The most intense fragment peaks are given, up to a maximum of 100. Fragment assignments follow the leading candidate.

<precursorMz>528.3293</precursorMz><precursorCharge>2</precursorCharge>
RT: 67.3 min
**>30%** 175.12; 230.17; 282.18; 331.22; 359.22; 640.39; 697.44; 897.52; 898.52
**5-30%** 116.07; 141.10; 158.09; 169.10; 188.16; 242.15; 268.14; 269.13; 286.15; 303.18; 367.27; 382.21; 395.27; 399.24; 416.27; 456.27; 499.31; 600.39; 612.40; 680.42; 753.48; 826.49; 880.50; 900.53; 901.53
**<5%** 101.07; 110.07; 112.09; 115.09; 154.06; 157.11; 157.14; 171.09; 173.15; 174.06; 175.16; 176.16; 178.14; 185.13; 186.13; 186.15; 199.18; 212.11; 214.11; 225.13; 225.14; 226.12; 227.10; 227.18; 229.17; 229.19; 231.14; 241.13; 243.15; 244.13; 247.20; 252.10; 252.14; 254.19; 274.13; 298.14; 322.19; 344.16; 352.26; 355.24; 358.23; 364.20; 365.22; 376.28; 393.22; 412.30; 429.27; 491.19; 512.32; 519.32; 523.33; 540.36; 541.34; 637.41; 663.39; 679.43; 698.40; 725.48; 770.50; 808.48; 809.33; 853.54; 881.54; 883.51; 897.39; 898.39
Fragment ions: immonium Q 101.07, immonium R-NH3 112.09, internal PA-CO 141.10, y1-H2O 157.11, internal AL-CO 157.14, y1-NH3 158.09, internal PA 169.10, y1 175.12, internal AL 185.13, internal LL-CO 199.18, internal LL 227.18, intact tag 230.17, internal LQ 242.15, internal PAL 282.18, y2-NH3 286.15, y2 303.18, a1 331.22, internal LLQ 355.24, b1 359.22, internal PALL 395.27, y3-NH3 399.24, y3 416.27, b2 456.27, a3 499.31, y4-NH3 512.32, prec-H2O 2+ 519.32, internal PALLQ 523.33, y5 600.39, a4 612.40, b4 640.39, y6-NH3 680.42, y6 697.44, a5 725.48, b5 753.48, a6 853.54, b6 881.54
Putative IDs:
1. (+229.16)-EPALLQR [0.95]
PTMs: a TMT 6/10/11-plex tag on the N-terminus
Theoretical neutral mass: 1054.6338 Da
Precursor error: +9.7 ppm
Share of listed intensity explained: 67%
Cleavages seen: 5 of 6
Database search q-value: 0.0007
Protein match: DEAD/DEAH box helicase domain protein (Dhaf_3073, B8G035)

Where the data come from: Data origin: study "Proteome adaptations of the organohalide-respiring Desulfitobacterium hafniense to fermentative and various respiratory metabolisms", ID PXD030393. Sample organism: Desulfitobacterium hafniense DCB-2. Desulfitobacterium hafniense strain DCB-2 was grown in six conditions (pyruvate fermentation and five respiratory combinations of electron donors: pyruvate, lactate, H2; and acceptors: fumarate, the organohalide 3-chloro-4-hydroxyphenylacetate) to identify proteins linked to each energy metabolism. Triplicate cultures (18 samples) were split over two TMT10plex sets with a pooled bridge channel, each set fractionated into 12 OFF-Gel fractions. Sample conditions: strain: DCB-2; material: cells; extract: OFF-Gel peptide fraction; fraction: 07. Protease used: trypsin. Spectra were acquired by HCD fragmentation; the instrument was Orbitrap Fusion Lumos.